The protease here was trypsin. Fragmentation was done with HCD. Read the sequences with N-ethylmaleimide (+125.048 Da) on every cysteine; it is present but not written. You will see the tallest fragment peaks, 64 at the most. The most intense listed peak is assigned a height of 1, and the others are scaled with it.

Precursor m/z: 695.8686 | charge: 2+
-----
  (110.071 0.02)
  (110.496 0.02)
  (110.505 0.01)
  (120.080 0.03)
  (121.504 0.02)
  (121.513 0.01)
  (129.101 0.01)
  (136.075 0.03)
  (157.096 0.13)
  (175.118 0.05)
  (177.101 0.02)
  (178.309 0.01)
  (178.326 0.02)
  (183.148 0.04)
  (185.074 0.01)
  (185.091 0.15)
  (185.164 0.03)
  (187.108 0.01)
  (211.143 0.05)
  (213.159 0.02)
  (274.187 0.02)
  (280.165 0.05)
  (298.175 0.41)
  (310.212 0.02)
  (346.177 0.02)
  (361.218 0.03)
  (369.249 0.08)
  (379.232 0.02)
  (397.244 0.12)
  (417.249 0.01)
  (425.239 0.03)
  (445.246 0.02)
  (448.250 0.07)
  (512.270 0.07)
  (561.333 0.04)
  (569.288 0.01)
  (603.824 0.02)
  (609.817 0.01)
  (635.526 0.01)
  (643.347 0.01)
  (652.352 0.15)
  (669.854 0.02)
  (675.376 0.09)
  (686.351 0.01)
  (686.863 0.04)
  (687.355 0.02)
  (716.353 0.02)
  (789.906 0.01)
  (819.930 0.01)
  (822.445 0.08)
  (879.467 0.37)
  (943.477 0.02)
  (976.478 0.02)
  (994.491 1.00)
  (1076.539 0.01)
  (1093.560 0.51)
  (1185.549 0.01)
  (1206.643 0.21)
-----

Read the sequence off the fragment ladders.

Given a precursor m/z of 695.8686 and a charge of 2+, the neutral mass equals 1389.723 Da.

The y ions, taken from the C-terminus, build up from water plus a proton (19.018):
y1 175.118: +156.100 = R
y2 274.187: +99.069 = V
y3 361.218: +87.031 = S
y4 448.250: +87.032 = S
y5 561.333: +113.083 = L/I
y6 675.376: +114.043 = N
y7 822.445: +147.069 = F
y8 879.467: +57.022 = G
y9 994.491: +115.024 = D
y10 1093.560: +99.069 = V
y11 1206.643: +113.083 = L/I
What remains between the final y ion and the whole peptide (MH+)? 184.09 = a gap that may be P + S (this step gives no order)

b series, reading in from the N-terminus, initial value a proton (1.007):
b2 185.091: +184.084 = a gap that may be P + S (this step gives no order)
b3 298.175: +113.084 = L/I
b4 397.244: +99.069 = V
b5 512.270: +115.026 = D
b6 569.288: +57.018 = G
b7 716.353: +147.065 = F
b9 943.477: +227.124 = a gap that may be A + R, or L/I + N, or Q + V (this step gives no order)

Sequence with mass gaps: (184.084 Da)LVDGFNLSSVR. Leu and Ile weigh the same, so both are written L.

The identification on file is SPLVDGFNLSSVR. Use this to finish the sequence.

The gap of 184.084 is SP, calculated 184.085.
The whole peptide comes to 1389.725 Da, against 1389.723 measured.

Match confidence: 99%
What each peak is:
y9 994.491
y10 1093.560
b3 298.175
y8 879.467
y11 1206.643
b2 185.091
y12(2+) 652.352
a2 157.096
b4 397.244
y6 675.376
a4 369.249
y7 822.445
y4 448.250
b5 512.270
PL internal 211.143
b3-H2O 280.165
y1 175.118
PL-CO internal 183.148
y5 561.333
precursor-H2O(2+) 686.863
LV-CO internal 185.164
y3 361.218
immonium F 120.080
PLVD internal 425.239
y9-H2O 976.478
b4-H2O 379.232
PLV internal 310.212
b7 716.353
precursor-NH3(2+) 687.355
LV internal 213.159
b9 943.477
y11(2+) 603.824
y2 274.187
y12-H2O(2+) 643.347
b6 569.288
SV internal 187.108
y10-NH3 1076.539